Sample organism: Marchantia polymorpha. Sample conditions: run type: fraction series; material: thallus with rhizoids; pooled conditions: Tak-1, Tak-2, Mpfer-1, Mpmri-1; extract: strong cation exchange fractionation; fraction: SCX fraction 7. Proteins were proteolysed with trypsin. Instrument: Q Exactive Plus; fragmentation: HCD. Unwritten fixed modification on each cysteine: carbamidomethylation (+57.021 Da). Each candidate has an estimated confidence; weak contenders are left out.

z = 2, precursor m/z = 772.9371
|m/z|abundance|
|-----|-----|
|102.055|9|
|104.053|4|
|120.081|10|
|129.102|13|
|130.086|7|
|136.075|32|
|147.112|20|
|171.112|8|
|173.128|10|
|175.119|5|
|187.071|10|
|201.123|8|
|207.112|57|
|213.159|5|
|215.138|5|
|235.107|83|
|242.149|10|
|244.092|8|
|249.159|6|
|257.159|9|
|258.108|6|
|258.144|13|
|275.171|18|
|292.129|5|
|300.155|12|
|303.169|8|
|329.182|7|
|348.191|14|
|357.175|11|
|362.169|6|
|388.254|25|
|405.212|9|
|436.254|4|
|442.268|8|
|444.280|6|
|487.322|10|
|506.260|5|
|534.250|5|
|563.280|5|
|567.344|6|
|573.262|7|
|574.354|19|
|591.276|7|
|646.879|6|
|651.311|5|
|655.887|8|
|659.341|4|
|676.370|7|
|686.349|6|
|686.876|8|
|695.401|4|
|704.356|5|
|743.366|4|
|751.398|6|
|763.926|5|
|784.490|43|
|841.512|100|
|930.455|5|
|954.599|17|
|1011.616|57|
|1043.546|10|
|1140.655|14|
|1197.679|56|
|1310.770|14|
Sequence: AYLGEGLGPLSVIQK 0.99
Modified residues: none
Elemental formula: C71H117N17O21
Matched intensity: 85%
Bond coverage: 12 of 14
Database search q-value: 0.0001
Taxon: Marchantia polymorpha
Neutral mass: 1543.860 Da
Order not shown by the fragments: A1-Y2, P9-L10
Ions assigned: immonium E (102.055); y1-H2O+ (129.102); y1-NH3+ (130.086); immonium Y (136.075); y1+ (147.112); int. LG (171.112); int. LS-CO (173.128); int. GE (187.071); int. LS (201.123); a2+ (207.112); int. VI (213.159); b2+ (235.107); int. IQ (242.149); int. GEG (244.092); y2-H2O+ (257.159); y2-NH3+ (258.144); y2+ (275.171); int. LGE (300.155); b3+ (348.191); int. LGEG (357.175); y3+ (388.254); b4+ (405.212); y4+ (487.322); a5+ (506.260); b5+ (534.250); a6+ (563.280); b6-H2O+ (573.262); y5+ (574.354); b6+ (591.276); y13-H2O++ (646.879); y13++ (655.887); b7-H2O+ (686.349); b7+ (704.356); b8-H2O+ (743.366); p-H2O++ (763.926); y7+ (784.490); y8+ (841.512); y9+ (954.599); y10+ (1011.616); y11+ (1140.655); y12+ (1197.679); y13+ (1310.770)